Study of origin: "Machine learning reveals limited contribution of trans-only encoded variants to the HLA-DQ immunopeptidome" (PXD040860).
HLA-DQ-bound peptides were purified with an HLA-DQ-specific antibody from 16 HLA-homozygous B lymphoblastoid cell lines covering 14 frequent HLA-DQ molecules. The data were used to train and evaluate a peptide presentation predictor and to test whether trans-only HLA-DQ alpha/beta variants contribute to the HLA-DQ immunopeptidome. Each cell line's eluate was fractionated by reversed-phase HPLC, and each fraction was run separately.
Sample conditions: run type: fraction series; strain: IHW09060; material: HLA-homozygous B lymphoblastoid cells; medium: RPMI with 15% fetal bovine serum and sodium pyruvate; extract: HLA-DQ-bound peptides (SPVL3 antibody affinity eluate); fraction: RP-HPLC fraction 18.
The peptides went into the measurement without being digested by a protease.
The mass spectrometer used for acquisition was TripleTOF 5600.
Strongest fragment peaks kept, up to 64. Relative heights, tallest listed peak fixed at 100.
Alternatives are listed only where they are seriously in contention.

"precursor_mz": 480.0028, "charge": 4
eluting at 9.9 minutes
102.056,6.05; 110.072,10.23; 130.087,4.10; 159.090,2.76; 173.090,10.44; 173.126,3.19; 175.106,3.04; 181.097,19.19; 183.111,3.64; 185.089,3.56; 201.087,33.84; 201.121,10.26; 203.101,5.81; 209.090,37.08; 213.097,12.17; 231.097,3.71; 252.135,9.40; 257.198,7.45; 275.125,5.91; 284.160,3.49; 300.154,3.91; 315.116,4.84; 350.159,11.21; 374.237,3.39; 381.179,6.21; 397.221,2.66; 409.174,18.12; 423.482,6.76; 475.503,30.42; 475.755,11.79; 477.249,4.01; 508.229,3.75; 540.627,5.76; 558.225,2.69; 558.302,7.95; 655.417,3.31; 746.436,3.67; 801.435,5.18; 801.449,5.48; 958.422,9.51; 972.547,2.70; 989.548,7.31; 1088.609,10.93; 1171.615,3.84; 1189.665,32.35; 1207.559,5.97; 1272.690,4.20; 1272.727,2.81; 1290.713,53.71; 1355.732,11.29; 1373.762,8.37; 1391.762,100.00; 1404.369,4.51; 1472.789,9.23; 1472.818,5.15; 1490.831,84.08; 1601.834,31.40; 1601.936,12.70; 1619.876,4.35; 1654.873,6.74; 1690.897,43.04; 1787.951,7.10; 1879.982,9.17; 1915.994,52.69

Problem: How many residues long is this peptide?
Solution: Residues: 17.

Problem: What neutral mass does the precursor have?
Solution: Neutral mass = 4 × (m/z − 1.00728) = 1915.982 Da.

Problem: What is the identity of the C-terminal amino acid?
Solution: Glycine, G.

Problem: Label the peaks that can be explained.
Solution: y2 at 213.097 | y3 at 350.159 | y8 at 989.548 | y9 at 1088.609 | y10 at 1189.665 | y10 3+ at 397.221 | y11 at 1290.713 | y12 at 1391.762 | y13 at 1490.831 | y14 at 1619.876 | y14 3+ at 540.627 | y15 at 1690.897 | y15 4+ at 423.482 | y16 at 1787.951 | y11-H2O at 1272.690 | y12-H2O at 1373.762 | y13-H2O at 1472.818 | y14-H2O at 1601.834 | y14-H2O 2+ at 801.435 | b2-H2O at 209.090 | b4-H2O at 409.174 | a1 at 102.056 | p-H2O 4+ at 475.503 | p-NH3 4+ at 475.755 | internal-AE-CO at 173.090 | internal-VT-CO at 173.126 | internal-TT-CO at 175.106 | internal-VT-H2O at 183.111 | internal-TT-H2O at 185.089 | internal-AE at 201.087 | internal-VT at 201.121 | internal-TT at 203.101 | internal-HH at 275.125 | internal-AEV at 300.154 | Imm-H at 110.072

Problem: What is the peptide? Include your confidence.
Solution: EPAEVTTTVLVRRDHHG
Confidence: near certain